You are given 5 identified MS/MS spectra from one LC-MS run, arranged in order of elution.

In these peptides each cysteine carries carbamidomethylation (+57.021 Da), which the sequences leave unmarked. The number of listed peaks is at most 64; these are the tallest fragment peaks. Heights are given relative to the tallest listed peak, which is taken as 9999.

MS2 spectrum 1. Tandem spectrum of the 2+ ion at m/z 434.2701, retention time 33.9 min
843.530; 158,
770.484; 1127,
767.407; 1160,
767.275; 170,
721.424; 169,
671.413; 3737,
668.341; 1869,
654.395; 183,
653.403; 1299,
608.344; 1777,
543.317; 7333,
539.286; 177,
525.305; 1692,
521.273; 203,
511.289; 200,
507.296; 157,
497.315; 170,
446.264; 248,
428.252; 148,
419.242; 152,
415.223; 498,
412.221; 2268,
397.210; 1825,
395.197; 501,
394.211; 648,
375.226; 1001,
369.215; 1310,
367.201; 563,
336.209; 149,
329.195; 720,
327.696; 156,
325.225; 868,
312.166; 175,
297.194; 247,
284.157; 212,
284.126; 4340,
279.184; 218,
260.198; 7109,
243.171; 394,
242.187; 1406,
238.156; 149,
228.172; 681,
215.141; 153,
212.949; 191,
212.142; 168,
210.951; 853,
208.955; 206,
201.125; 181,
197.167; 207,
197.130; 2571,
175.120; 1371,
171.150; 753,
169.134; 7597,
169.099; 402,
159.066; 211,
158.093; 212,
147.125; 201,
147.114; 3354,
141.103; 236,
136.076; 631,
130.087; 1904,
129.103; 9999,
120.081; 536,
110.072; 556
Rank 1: PVKPADLK
Confidence: very high, 99%
Modifications: none
Fragment matches: y1-H2O 129.103, a2 169.134, y5 543.317, y2 260.198, internal PAD 284.126, y6 671.413, y1 147.114, b2 197.130, internal KPAD 412.221, y1-NH3 130.087, internal PADL 397.210, b6 608.344, y5-H2O 525.305, y2-H2O 242.187, y6-H2O 653.403, y7 770.484, y3 375.226, b3 325.225, internal VK 228.172, internal PA 169.099, y2-NH3 243.171, y4 446.264, internal KPA 297.194, internal PA-CO 141.103, b7 721.424, y6-NH3++ 327.696, b5-H2O++ 238.156, y6++ 336.209, y4-H2O 428.252

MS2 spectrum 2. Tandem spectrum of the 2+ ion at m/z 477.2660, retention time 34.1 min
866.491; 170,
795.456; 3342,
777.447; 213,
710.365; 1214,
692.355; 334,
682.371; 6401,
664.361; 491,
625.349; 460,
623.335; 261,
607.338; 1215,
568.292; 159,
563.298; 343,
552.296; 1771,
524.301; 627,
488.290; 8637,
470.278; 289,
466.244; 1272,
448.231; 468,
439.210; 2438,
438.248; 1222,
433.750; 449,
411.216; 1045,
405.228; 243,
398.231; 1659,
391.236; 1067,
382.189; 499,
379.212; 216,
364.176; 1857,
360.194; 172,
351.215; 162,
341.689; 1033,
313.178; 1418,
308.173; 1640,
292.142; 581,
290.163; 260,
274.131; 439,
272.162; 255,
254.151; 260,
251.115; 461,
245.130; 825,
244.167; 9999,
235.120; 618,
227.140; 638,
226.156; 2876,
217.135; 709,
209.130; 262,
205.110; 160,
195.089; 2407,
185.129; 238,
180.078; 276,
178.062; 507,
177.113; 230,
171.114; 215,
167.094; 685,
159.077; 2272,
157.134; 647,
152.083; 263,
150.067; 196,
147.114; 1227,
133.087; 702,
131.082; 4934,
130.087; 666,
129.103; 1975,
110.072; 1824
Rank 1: SAIGHPFPK
Confidence: very high, 99%
Modifications: none
Fragment matches: y2 244.167, y4 488.290, y6 682.371, a2 131.082, y7 795.456, y2-H2O 226.156, internal GHPF 439.210, internal GH 195.089, b2 159.077, y1-H2O 129.103, imm H 110.072, y7++ 398.231, internal IGH 308.173, y5++ 313.178, b5 466.244, y1 147.114, a5 438.248, b7 710.365, y3 391.236, y6++ 341.689, internal PF 245.130, internal PF-CO 217.135, internal GH-CO 167.094, y1-NH3 130.087, internal AI-CO 157.134, y2-NH3 227.140, internal HP 235.120, internal GHP 292.142, internal HPF 382.189, b5-H2O 448.231, y5 625.349, y8++ 433.750, b6 563.298, b7-H2O 692.355, y4-H2O 470.278, b3-H2O 254.151, b3 272.162, internal IGHP 405.228, internal AI 185.129, internal AIGH 379.212, internal IG 171.114, y8 866.491

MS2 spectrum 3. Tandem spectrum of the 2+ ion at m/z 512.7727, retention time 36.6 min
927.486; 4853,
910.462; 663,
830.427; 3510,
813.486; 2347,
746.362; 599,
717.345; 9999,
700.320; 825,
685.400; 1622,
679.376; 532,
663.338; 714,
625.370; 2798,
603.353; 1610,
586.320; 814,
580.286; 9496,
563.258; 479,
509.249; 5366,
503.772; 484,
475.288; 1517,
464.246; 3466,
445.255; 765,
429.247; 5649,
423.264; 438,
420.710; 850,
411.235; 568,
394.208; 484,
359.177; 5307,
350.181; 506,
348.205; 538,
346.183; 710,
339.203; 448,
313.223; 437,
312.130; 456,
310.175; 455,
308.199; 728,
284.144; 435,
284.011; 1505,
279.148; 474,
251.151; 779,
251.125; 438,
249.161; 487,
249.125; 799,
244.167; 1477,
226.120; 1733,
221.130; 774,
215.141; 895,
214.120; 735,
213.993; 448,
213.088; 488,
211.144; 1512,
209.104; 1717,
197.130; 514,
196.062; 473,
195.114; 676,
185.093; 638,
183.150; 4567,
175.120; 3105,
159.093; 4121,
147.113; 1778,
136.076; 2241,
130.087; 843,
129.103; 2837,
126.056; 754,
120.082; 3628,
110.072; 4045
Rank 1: PPIHAYGNR
Confidence: very high, 99%
Modifications: none
Fragment matches: y6 717.345, y5 580.286, y4 509.249, y6++ 359.177, y8 927.486, internal PI-CO 183.150, imm H 110.072, y7 830.427, y8++ 464.246, y1 175.120, imm Y 136.076, internal HA 209.104, internal PI 211.144, y6-NH3 700.320, internal IH 251.151, b4 445.255, b3 308.199, y3 346.183, b2 195.114, y8-NH3 910.462, internal PIH 348.205, precursor-H2O++ 503.772, y5-NH3 563.258

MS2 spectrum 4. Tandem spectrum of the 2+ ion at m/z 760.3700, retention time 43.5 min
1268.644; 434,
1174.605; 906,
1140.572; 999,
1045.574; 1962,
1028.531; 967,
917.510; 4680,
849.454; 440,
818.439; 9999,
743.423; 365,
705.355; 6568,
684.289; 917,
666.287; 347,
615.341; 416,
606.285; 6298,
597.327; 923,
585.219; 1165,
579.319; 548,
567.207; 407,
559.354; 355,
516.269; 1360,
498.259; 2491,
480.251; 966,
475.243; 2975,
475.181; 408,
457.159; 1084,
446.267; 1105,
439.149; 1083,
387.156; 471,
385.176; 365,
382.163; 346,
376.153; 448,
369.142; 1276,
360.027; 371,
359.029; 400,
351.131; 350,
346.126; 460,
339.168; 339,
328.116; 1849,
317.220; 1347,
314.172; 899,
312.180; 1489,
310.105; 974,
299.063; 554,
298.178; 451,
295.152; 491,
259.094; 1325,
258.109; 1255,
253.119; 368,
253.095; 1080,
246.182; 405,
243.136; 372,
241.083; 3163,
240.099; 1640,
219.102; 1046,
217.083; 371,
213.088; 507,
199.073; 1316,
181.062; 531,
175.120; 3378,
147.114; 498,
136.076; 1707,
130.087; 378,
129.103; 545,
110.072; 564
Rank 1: ESEEQVLVMYHR
Confidence: very high, 99%
Modifications: none
Fragment matches: y6 818.439, y5 705.355, y4 606.285, y7 917.510, y1 175.120, internal EE-H2O 241.083, y3 475.243, y8 1045.574, b3-H2O 328.116, imm Y 136.076, internal EQ-H2O 240.099, y2 312.180, internal EE 259.094, b2-H2O 199.073, internal EEQ-H2O 369.142, internal EQ 258.109, b5-H2O 585.219, b4-H2O 457.159, b6-H2O 684.289, y9 1174.605, imm H 110.072, y2-NH3 295.152, internal EEQ 387.156, b3 346.126, b2 217.083

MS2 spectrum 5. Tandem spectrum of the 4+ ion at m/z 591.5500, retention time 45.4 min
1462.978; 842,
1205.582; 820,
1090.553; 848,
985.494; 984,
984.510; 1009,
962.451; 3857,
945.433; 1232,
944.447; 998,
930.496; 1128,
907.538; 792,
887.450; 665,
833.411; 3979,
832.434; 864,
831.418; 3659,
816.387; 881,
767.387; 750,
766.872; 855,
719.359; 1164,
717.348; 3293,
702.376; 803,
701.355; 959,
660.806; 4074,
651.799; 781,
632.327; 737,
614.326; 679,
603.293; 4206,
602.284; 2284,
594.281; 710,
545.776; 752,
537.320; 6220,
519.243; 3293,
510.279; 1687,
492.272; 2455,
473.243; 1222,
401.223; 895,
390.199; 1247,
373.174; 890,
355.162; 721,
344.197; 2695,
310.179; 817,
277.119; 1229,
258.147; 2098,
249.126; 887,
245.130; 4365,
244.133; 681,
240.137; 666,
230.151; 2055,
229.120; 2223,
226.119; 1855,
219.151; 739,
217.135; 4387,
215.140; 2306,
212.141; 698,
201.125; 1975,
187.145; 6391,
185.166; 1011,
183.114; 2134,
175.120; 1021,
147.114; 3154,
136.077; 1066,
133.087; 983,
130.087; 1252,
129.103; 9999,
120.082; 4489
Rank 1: TKPFVEEVIDN[+0.9840]KENSLENEK
Confidence: very high, 99%
Modifications: deamidation on N11
Fragment matches: y1-H2O 129.103, imm F 120.082, internal PF-CO 217.135, internal PF 245.130, y10++ 603.293, y11++ 660.806, y7 833.411, y8 962.451, b7 831.418, y4 519.243, y12++ 717.348, y1 147.114, internal PFV 344.197, internal PFVEE 602.284, internal VE 229.120, internal SL-H2O 183.114, y2-H2O 258.147, b2 230.151, internal SL 201.125, y1-NH3 130.087, y3 390.199, y8-NH3 945.433, internal PFVE 473.243, y6 719.359, b8 930.496, y8-H2O 944.447, b12++ 701.355, y3-NH3 373.174, y7-NH3 816.387, y13++ 766.872, y9 1090.553, y10 1205.582, b3-NH3 310.179, b6 702.376, y11-H2O++ 651.799, y9++ 545.776, y5 632.327, y10-H2O++ 594.281, b2-H2O 212.141, y5-H2O 614.326

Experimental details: The analysed material came from Homo sapiens. The technique used to fragment the peptides was HCD.